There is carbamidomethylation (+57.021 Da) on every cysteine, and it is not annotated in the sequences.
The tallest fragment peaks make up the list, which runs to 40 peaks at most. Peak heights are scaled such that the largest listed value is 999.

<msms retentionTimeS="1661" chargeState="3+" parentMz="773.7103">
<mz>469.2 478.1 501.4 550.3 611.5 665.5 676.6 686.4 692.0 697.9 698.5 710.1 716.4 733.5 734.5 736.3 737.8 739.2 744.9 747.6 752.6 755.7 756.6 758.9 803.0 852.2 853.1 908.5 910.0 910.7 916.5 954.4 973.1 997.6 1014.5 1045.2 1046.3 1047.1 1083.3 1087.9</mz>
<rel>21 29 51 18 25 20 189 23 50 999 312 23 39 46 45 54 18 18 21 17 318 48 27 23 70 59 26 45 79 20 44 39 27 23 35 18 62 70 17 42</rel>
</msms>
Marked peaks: 501.4 y5; 954.4 y9; 676.6 y12++ +LM(ox)H; 744.9 y13++ +H; 852.2 y15++ +VD; 997.6 y17++ +YQ; 1046.3 y18++ +P; 697.9 y18+++; 716.4 b6; 910.0 b15++; 698.5 b6-H2O
ID: IDPYQVDHLM(ox)HPNLEPGAEK (prob. 90%)
Elemental formula: C102H155N27O33S | Error: +3.9 ppm | Share of listed intensity explained: 60% | Protein: Pyruvate, phosphate dikinase (Tb11.02.4150, Q385E1) | Order taken from the database: I1-D2, Y4-Q5, L9-H11, P12-E15, P16-K20

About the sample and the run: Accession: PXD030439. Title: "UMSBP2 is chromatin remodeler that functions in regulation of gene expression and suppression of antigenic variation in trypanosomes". Organism(s): Trypanosoma brucei. Conditions of this sample: material: cell lysate; treatment: affinity pull-down with TbUMSBP2 bait; extract: high-salt eluate, SDS-PAGE gel band, tryptic digest. The proteins had been digested by trypsin. Instrument used: LTQ Orbitrap. Fragmentation used: CID. MS2 resolution: low (0.5 m/z tolerance).